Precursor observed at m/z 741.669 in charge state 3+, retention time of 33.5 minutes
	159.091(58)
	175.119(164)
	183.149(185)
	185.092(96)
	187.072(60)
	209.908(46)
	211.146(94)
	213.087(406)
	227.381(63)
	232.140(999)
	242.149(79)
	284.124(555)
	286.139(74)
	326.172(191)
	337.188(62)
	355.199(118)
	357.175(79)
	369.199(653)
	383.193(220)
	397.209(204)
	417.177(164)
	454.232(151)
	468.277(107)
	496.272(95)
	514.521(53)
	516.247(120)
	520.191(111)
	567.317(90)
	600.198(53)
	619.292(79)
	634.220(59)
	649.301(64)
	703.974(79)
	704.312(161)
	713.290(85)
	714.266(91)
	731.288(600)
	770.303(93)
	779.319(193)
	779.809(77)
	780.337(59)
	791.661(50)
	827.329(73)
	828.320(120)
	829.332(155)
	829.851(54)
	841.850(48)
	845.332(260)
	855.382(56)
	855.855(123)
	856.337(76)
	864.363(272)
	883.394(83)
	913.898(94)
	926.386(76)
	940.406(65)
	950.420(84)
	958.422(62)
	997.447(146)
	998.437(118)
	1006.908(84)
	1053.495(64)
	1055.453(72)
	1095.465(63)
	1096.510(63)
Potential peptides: {"LPDAVAVSMEDHINPNC(triox)HGR": "very likely, 90%"}
Mods: trioxidation on C17 | Chemical formula: C90H143N29O33S2 | Monoisotopic mass: 2221.9845 Da | Cleavages seen: 15 of 19 | Neutral mass: 2221.985 Da | Order taken from the database: S8-D11, P15-N16
Annotated peaks:
- 232.140: y2
- 369.199: y3
- 731.288: y6
- 284.124: internal-PDA
- 213.087: internal-PD
- 864.363: y15^2
- 845.332: y7
- 383.193: internal-PDAV
- 397.209: b4
- 779.319: y13^2
- 326.172: b3
- 183.149: a2
- 175.119: y1
- 704.312: y19^3 isotope
- 454.232: internal-PDAVA
- 855.855: y15-17^2
- 828.320: y7-17
- 520.191: y4
- 185.092: internal-PD-28
- 496.272: b5
- 913.898: y16^2
- 211.146: b2
- 770.303: y13-18^2
- 714.266: y6-17
- 567.317: b6
- 703.974: y19^3
- 357.175: internal-DAVA
- 242.149: internal-AVA
- 286.139: internal-DAV
- 1055.453: y19^2
- 940.406: y17-18^2
- 1095.465: y9
- 958.422: y8
- 187.072: internal-DA

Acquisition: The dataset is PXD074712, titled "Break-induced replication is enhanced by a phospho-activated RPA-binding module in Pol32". Organisms in this study: Escherichia coli and Saccharomyces cerevisiae. Experimental condition: material: recombinant Trx-Pol32 RBM (aa 248-264) fusion protein expressed in E. coli; treatment: in vitro kinase reaction with TAP-tagged Cdc7. The proteins were cleaved with trypsin. Precursors were fragmented using HCD; instrument: Orbitrap Exploris 480.